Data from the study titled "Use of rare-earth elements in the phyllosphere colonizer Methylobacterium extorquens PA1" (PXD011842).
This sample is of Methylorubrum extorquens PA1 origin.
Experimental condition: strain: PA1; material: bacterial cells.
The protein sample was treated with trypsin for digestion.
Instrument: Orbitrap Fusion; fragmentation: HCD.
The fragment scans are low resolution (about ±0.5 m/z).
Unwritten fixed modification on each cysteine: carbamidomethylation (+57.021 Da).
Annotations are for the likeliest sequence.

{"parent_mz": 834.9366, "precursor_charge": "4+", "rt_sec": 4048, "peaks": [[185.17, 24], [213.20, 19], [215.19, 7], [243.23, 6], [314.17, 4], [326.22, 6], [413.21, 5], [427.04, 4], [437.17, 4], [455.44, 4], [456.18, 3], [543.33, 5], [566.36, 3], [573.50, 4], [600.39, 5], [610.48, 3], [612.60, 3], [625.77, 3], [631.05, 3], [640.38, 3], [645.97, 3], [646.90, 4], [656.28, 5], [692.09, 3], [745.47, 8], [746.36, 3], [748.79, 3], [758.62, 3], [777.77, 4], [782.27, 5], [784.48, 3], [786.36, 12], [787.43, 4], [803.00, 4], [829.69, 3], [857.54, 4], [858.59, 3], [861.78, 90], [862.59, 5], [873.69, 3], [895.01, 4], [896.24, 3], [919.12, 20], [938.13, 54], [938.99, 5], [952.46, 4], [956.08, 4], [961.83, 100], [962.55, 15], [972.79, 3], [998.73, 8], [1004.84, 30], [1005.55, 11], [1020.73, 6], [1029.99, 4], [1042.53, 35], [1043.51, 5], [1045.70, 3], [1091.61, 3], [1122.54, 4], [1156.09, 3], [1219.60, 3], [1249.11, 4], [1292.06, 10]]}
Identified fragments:
mz,ion
573.50,y5
745.47,y7 +GD
873.69,y8 +K
1091.61,y10 +AF
1219.60,y12 +GA
786.36,y23³⁺
1292.06,y25²⁺ +PE
861.78,y25³⁺
938.13,y28³⁺ +GGD
961.83,y29³⁺ +A
1004.84,y30³⁺ +E
1042.53,y31³⁺ +L
213.20,b2 +VI
326.22,b3 +L
455.44,b4 +E
640.38,b7 +AGG
998.73,y30-H2O³⁺
185.17,a2
919.12,b18²⁺ or y27³⁺
746.36,y7 iso1
Peptide call: VILEAGGDPELANDRGQTPLAGAAFKGDADIVR (prob. 0.99)
Mass error: +1.9 ppm; Explained intensity: 70%; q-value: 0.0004; Precursor neutral mass: 3335.717 Da